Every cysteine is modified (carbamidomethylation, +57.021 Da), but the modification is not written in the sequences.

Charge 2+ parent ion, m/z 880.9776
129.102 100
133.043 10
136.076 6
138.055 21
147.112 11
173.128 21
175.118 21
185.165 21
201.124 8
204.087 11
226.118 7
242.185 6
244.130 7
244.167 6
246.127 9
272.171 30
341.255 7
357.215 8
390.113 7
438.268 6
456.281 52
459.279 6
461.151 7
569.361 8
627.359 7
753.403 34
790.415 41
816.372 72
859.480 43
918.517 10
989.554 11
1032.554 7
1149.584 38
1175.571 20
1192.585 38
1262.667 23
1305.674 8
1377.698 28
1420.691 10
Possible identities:
1. VLKDICAK(carb)YNLQPR [0.75]
Labelled peaks: 133.043 C(cam) immonium | 136.076 Y immonium | 175.118 y1 | 185.165 a2 | 272.171 y2 | 341.255 b3 | 357.215 internal-LKD | 438.268 b4-H2O | 456.281 b4 | 569.361 b5 | 627.359 y5 | 790.415 y6 | 1032.554 y8 | 1175.571 y9-NH3 | 1192.585 y9 | 1305.674 y10 | 1420.691 y11

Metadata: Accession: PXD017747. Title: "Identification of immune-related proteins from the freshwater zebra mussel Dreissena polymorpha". The sample was obtained from Dreissena polymorpha. Protein cleavage by trypsin. The peptides were measured on Q Exactive HF.